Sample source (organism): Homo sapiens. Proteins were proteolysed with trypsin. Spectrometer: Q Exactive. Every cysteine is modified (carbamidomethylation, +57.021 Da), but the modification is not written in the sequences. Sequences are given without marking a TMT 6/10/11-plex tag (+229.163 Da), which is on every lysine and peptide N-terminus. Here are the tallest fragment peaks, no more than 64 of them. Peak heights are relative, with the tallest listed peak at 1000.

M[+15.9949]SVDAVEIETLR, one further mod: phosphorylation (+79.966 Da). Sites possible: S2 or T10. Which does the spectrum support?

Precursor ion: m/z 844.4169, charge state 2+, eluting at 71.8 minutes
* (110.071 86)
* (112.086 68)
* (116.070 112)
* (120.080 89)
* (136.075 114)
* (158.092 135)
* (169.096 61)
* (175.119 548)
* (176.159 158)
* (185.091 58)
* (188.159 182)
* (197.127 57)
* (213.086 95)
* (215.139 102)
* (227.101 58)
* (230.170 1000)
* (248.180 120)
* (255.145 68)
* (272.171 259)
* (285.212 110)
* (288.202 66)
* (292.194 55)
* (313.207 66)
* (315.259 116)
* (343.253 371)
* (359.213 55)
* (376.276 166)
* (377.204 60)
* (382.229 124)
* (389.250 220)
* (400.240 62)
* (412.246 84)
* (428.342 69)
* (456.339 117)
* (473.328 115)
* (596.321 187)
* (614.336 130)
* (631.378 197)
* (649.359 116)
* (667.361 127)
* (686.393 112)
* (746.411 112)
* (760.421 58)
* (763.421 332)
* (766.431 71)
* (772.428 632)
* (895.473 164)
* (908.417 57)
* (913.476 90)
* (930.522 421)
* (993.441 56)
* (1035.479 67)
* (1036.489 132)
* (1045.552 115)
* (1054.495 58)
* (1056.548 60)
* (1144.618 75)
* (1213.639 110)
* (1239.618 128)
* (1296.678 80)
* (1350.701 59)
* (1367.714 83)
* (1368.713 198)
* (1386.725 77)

The ions y3 at 389.250, y5 at 631.378 and y8 at 930.522 fit S2 and not T10. The peptide is M[+15.9949]S[+79.9663]VDAVEIETLR; the site is S2.

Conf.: 90%
Annotation: [(230.170, "intact tag"), (175.119, "y1"), (930.522, "y8"), (389.250, "y3"), (631.378, "y5"), (158.092, "y1-NH3"), (1045.552, "y9"), (1213.639, "y11-H3PO4"), (1144.618, "y10"), (112.086, "Imm-R-NH3"), (288.202, "y2"), (377.204, "b1"), (760.421, "y6"), (993.441, "b7-CH4SO")]